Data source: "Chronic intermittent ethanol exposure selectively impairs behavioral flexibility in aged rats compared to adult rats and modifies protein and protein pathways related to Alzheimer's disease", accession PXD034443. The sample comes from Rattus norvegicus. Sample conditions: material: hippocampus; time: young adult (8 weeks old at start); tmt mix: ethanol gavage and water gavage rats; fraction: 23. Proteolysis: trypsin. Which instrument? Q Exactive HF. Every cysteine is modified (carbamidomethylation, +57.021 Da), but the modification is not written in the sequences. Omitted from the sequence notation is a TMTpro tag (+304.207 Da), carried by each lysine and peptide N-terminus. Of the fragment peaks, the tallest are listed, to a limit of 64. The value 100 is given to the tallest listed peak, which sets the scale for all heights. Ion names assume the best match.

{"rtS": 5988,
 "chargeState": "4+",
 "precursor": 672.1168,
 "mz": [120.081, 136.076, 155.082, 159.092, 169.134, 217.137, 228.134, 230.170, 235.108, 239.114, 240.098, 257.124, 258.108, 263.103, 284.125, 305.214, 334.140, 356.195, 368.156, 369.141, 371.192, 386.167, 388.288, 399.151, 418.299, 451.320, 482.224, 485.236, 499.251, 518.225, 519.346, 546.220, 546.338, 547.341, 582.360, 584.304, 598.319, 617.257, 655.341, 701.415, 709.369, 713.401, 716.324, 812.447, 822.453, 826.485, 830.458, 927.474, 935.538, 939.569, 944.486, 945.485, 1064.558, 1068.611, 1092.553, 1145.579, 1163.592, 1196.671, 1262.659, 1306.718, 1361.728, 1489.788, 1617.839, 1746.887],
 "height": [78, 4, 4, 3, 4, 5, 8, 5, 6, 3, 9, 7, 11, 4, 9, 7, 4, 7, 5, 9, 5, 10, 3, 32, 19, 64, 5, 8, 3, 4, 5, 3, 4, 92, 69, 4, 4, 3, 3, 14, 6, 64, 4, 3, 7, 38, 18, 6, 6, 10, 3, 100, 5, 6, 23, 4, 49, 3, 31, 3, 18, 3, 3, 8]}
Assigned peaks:
120.081  immonium F
155.082  int(PG)
228.134  int(VQ)
235.108  int(DF-CO)
240.098  int(QE-H2O)
257.124  int(QQ)
258.108  int(QE)
263.103  int(DF)
284.125  int(EPG)
305.214  intact tag
334.140  int(DFA)
356.195  int(VQQ)
368.156  int(QQE-H2O)
371.192  int(QEI)
386.167  int(QQE)
399.151  int(PGED)
418.299  b1
451.320  y1
485.236  int(VQQE)
499.251  int(QQEI)
519.346  a2
546.220  int(PGEDF)
547.341  b2
582.360  y2
617.257  int(PGEDFA)
701.415  b4
713.401  y3
812.447  b5-H2O
826.485  y4
830.458  b5
927.474  b6-H2O
939.569  y5
945.485  b6
1064.558  a7
1068.611  y6
1092.553  b7
1145.579  b8-H2O
1163.592  b8
1196.671  y7
1262.659  b9
1306.718  y8-H2O
1361.728  b10
1489.788  b11
1617.839  b12
1746.887  b13
Top hit: LEPGEDFAVVQQEIIMMK - 99%
Precursor error: -1.2 ppm | Bonds covered: 16 of 17 | From protein: Mitogen-activated protein kinase kinase kinase kinase 3 (Map4k3, Q924I2) | Residues: 49-66 | Protein's organism: Rattus norvegicus | Order not shown by the fragments: P3-G4